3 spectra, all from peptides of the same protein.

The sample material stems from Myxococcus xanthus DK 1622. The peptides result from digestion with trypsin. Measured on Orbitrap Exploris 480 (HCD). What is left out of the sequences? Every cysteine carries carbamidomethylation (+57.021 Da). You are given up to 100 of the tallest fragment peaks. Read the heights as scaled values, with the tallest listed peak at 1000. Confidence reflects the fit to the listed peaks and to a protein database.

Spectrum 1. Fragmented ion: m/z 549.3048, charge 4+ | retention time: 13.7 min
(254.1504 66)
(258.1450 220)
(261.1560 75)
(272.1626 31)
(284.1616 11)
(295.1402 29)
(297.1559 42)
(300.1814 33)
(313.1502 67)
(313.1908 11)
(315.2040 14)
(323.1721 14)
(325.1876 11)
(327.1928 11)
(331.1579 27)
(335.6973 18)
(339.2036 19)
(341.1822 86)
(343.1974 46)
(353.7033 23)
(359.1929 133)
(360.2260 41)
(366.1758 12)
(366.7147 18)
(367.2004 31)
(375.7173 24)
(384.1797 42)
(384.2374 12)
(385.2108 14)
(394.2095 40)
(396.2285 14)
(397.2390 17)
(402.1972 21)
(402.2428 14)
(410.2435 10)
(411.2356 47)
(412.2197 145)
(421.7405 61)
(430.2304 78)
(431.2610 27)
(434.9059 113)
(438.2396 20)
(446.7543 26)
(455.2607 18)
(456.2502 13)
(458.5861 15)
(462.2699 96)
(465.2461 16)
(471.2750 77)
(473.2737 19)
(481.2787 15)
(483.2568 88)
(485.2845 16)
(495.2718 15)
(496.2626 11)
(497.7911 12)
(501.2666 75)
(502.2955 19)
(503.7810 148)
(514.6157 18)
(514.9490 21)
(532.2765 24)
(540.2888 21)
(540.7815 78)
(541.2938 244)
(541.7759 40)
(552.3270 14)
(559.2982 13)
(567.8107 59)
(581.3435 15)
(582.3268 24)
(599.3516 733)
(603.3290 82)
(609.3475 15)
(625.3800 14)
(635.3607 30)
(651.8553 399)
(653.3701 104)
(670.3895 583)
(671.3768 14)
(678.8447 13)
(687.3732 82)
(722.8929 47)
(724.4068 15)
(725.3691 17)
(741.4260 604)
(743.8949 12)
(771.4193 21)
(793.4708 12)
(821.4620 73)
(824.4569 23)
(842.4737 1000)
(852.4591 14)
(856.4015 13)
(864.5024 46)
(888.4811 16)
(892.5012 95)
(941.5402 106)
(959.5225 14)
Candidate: LNRPATPAAPAQPAGPRPNAAR
Conf.: secure
Other candidates: none
Peak annotations:
y7^3: 261.1560
y10^2: 503.7810
y11^2: 567.8107
y12^2: 603.3290
y13^2: 651.8553
y13^3: 434.9059
y14^2: 687.3732
y14^3: 458.5861
y15^2: 722.8929
y16^2: 771.4193
y16^3: 514.6157
b3: 384.2374
b5: 552.3270
b6: 653.3701
b6^2: 327.1928
b7^2: 375.7173
b8: 821.4620
b8^2: 411.2356
b9: 892.5012
b9^2: 446.7543
y11-17^2: 559.2982
b6-18: 635.3607
b7-18^2: 366.7147
b7-17^2: 367.2004
b9-17^2: 438.2396
a6: 625.3800
a8: 793.4708
a9: 864.5024
internal-PAQ: 297.1559
internal-PAGP: 323.1721
internal-ATPA: 341.1822
internal-PAQP: 394.2095
internal-PAQPA: 465.2461
y16^3+i: 514.9490

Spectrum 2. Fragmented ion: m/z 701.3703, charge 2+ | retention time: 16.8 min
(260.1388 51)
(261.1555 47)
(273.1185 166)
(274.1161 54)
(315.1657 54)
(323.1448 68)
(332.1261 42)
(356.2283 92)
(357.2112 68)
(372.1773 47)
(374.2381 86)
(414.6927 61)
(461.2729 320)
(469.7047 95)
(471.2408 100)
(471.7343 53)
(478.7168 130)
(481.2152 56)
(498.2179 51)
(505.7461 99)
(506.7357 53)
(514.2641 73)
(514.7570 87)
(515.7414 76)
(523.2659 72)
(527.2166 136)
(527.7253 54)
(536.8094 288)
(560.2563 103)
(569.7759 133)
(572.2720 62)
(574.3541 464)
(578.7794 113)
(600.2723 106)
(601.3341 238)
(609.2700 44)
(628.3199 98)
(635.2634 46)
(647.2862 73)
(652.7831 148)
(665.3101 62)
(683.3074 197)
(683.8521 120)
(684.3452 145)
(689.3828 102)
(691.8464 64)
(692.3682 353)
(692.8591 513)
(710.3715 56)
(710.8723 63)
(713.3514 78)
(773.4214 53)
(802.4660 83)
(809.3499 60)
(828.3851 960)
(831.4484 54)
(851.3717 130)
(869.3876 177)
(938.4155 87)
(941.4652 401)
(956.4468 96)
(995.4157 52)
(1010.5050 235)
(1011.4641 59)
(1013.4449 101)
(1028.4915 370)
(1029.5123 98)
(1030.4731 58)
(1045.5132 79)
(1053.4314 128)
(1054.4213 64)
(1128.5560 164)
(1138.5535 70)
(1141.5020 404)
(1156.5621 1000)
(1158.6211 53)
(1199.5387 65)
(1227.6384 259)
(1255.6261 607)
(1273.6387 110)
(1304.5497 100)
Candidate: AEENRLDISQVK
Conf.: secure
Other candidates: none
Peak annotations:
y3: 374.2381
y4: 461.2729
y5: 574.3541
y6: 689.3828
y7: 802.4660
y9^2: 536.8094
y10^2: 601.3341
b5: 600.2723
b6: 713.3514
b7: 828.3851
b7^2: 414.6927
b8: 941.4652
b8^2: 471.2408
b9: 1028.4915
b9^2: 514.7570
b10: 1156.5621
b10^2: 578.7794
b11: 1255.6261
b11^2: 628.3199
y3-18: 356.2283
y3-17: 357.2112
b9-18: 1010.5050
b9-17: 1011.4641
b9-18^2: 505.7461
b10-18: 1138.5535
b10-18^2: 569.7759
a10: 1128.5560
a11: 1227.6384
parent-18^2: 692.3682
parent-17^2: 692.8591
internal-SQV: 315.1657

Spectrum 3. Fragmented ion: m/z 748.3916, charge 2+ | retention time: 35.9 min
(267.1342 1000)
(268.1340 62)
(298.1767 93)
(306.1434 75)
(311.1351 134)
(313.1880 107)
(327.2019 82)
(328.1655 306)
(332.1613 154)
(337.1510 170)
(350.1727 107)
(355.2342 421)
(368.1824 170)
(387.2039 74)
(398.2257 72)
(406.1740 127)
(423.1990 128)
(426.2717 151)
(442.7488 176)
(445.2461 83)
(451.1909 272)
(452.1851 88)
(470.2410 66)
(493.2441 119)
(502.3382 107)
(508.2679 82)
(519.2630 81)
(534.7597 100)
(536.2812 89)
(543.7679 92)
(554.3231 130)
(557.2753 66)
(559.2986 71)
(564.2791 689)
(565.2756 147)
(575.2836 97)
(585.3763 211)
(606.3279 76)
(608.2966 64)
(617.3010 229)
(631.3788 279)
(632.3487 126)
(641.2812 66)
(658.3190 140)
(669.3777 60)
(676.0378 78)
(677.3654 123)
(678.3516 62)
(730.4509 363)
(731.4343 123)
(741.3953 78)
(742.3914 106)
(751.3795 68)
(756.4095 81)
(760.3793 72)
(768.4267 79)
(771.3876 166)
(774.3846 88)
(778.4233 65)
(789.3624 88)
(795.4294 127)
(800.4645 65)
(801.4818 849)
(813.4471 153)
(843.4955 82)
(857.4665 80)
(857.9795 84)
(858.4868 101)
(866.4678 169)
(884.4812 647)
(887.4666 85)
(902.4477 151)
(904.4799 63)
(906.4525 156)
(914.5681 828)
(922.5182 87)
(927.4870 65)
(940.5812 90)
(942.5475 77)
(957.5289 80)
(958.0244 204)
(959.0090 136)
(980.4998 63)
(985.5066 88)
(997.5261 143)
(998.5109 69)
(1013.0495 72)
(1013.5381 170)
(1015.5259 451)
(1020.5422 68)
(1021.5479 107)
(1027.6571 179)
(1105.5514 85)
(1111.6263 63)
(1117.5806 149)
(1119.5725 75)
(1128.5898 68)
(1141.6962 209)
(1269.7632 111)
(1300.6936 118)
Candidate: LIQAQSTAAMLTTF
Conf.: secure
Other candidates: none
Peak annotations:
y2: 267.1342
y3: 368.1824
b3: 355.2342
b4: 426.2717
b8: 813.4471
b9: 884.4812
b10: 1015.5259
y3-18: 350.1727
b8-18: 795.4294
b9-18: 866.4678
internal-IQA: 313.1880
internal-AAML: 387.2039

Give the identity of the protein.
Dihydrolipoyllysine-residue succinyltransferase component of 2-oxoglutarate dehydrogenase complex (sucB, Q1CZK2).

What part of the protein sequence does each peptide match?
AEENRLDISQVK (119-130), LNRPATPAAPAQPAGPRPNAAR (147-168), LIQAQSTAAMLTTF (185-198).

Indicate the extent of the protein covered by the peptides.
Covered: 48 of 398 residues = 12%.